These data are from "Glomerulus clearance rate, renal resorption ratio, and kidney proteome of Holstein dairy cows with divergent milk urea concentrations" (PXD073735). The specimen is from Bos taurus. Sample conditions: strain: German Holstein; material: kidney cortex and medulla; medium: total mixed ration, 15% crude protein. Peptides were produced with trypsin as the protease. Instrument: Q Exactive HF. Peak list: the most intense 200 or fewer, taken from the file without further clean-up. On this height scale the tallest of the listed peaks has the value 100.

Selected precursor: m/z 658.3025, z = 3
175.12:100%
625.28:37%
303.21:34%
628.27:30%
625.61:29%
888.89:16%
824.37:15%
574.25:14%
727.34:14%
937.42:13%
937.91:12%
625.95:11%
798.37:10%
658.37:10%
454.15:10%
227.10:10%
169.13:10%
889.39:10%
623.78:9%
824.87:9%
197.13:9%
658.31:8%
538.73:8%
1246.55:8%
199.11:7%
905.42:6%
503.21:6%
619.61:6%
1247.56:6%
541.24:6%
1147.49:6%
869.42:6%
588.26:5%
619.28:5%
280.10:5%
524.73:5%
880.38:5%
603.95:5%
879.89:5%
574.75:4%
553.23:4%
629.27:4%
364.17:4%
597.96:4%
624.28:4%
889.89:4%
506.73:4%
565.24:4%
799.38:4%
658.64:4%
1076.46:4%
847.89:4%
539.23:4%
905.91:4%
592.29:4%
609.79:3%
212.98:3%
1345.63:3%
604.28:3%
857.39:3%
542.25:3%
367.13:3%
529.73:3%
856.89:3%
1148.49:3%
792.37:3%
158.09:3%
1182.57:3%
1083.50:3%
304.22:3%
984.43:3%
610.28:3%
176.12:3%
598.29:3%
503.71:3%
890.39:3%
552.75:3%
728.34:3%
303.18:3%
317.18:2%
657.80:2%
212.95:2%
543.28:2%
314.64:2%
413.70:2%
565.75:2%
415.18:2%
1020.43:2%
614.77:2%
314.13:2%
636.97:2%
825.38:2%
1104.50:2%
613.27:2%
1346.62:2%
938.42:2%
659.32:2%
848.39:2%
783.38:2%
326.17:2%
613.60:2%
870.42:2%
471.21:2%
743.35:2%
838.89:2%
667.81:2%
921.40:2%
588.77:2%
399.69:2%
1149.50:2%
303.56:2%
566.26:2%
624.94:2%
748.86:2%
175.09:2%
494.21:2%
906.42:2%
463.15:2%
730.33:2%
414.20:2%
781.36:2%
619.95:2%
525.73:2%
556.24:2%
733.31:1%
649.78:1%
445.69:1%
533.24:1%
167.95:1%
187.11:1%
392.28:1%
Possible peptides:
  VPESTKAEM(+15.99)DAAVSSC(+47.98)KR [fairly high]
Modified residues: oxidation on M9 and trioxidation on C16
Formula: C77H133N23O33S2
Precursor error: -1.1 ppm
Matched intensity: 70%
Protein match: Methylmalonate-semialdehyde/malonate-semialdehyde dehydrogenase [acylating], mitochondrial (ALDH6A1, Q07536)
Precursor neutral mass: 1971.886 Da
Stretches of unproven order: S4-T5, K6-M9, S15-C16
Fragment matches:
y1-NH3: 158.09
a2: 169.13
y1: 175.12
y1 13C: 176.12
int(VS): 187.11
b2: 197.13
int(PE-CO): 199.11
int(PE): 227.10
int(C(+47.98)K): 280.10
y2: 303.21
y2 13C: 304.22
int(PES): 314.13
y5^2+: 314.64
int(STK): 317.18
b3: 326.17
y6^2+: 364.17
int(SC(+47.98)K): 367.13
y7^2+: 399.69
int(PEST): 415.18
int(AEM(+15.99)D): 463.15
y4: 541.24
int(PESTK): 543.28
b10^2+: 552.75
b11^2+: 588.26
b12-H2O^2+: 614.77
b12^2+: 623.78
b12^2+ 13C: 624.28
y17^3+: 625.28
y17^3+ 13C: 625.61
y17^3+ 13C2: 625.95
y5: 628.27
y5 13C: 629.27
prec-CH4SO^3+: 636.97
y6: 727.34
y6 13C: 728.34
y13^2+: 730.33
y7-NH3: 781.36
y15-CH4SO^2+: 792.37
y7: 798.37
y7 13C: 799.38
y15^2+: 824.37
y15^2+ 13C: 824.87
y16-CH4SO^2+: 856.89
y8: 869.42
y8 13C: 870.42
y16-H2O^2+: 879.89
y16-H2O^2+ 13C: 880.38
y16^2+: 888.89
y16^2+ 13C: 889.39
y16^2+ 13C2: 889.89
y16^2+ 13C3: 890.39
y17-CH4SO^2+: 905.42
y17-CH4SO^2+ 13C: 905.91
y17^2+: 937.42
y17^2+ 13C: 937.91
y17^2+ 13C2: 938.42
y9: 984.43
b10: 1104.50
b12-CH4SO: 1182.57
b12: 1246.55
b12 13C: 1247.56
b13: 1345.63